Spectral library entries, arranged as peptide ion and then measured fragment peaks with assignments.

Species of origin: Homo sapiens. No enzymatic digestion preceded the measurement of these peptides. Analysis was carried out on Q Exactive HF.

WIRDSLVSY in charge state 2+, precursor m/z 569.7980
958.521	4
957.510	3 "b8"
939.509	4 "b8-H2O"
937.367	3
930.503	3
929.517	6 "a8"
920.341	6
870.482	22 "b7"
842.488	43 "a7"
839.422	4 "y7"
792.325	5
775.292	3
771.413	40 "b6"
771.275	3
770.430	6
754.386	3 "b6-NH3"
743.418	26 "a6"
741.396	4
677.299	3
658.330	12 "b5"
641.308	4 "b5-NH3"
630.334	4 "a5"
534.736	5
488.723	47
479.716	8
478.195	12
465.718	10
453.207	8
424.202	14
420.680	5
401.200	26
396.663	11
372.210	3
367.660	3
363.700	3
358.655	21
344.658	9
339.149	7
272.175	6 "a2"
269.112	60 "y2"
255.149	3
251.102	8 "y2-H2O"
223.107	26
200.143	3
187.108	8 "int VS"
187.087	3
185.165	4
185.128	6
182.081	100 "y1"
173.128	3
166.059	3
165.054	28
159.113	5 "int VS-CO"
159.091	13 "Imm-W"
157.133	36
136.075	65 "Imm-Y"
132.081	4
129.102	7
120.081	8
110.071	8
102.055	4
86.097	75 "Imm-L/I"
84.081	5
84.045	4
Confidence: 0.99

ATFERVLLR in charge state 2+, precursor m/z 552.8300
930.535	16 "b8"
917.971	6
915.542	23 "y7-NH3"
904.529	7
903.540	8
902.549	14 "a8"
817.455	13 "b7"
768.475	25 "y6-NH3"
759.435	7
750.459	7
734.510	7
704.374	12 "b6"
639.430	22 "y5-NH3"
605.305	16 "b5"
544.322	14 "prec-NH3++"
543.827	14 "prec-H2O++"
500.357	16 "y4"
498.717	7
466.788	8 "y7++"
416.683	8
416.193	8
401.285	11 "y3"
334.345	6
328.732	18 "y5++"
302.149	9 "b3-H2O"
288.202	9 "y2"
271.176	7 "y2-NH3"
249.123	6 "int TF"
245.601	5
241.092	7
239.095	9
231.183	7
221.128	18 "int TF-CO"
185.165	6
183.582	6
175.119	100 "y1"
173.092	22 "b2"
167.056	6
158.092	13 "y1-NH3"
155.081	9 "b2-H2O"
145.097	28 "a2"
136.076	20
129.102	34
127.087	11
126.054	5
120.081	67 "Imm-F"
116.071	7
115.087	11
113.071	8
112.087	17 "Imm-R-NH3"
110.072	13
101.071	7
100.076	16
91.260	6
89.060	6
86.097	83 "Imm-L/I"
84.081	34
84.045	12 "Imm-E-H2O"
83.061	6
Confidence: 0.99

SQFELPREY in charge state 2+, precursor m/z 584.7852
1023.566	16
953.468	54 "y7"
941.582	14
806.400	29 "y6"
677.361	31 "y5"
579.672	11
564.277	46 "y4"
521.922	14
315.035	13
283.950	11
256.962	11
231.036	19
231.016	16
216.097	76 "b2"
209.477	10
199.073	14 "b2-NH3"
182.081	31 "y1"
181.060	39
165.054	26
147.136	12
136.075	48 "Imm-Y"
129.102	21
123.523	11
123.055	12
120.081	64 "Imm-F"
110.071	28
105.066	100
102.055	13 "Imm-E"
89.275	10
86.097	72 "Imm-L/I"
84.081	32
84.045	13 "Imm-E-H2O"
Confidence: 0.99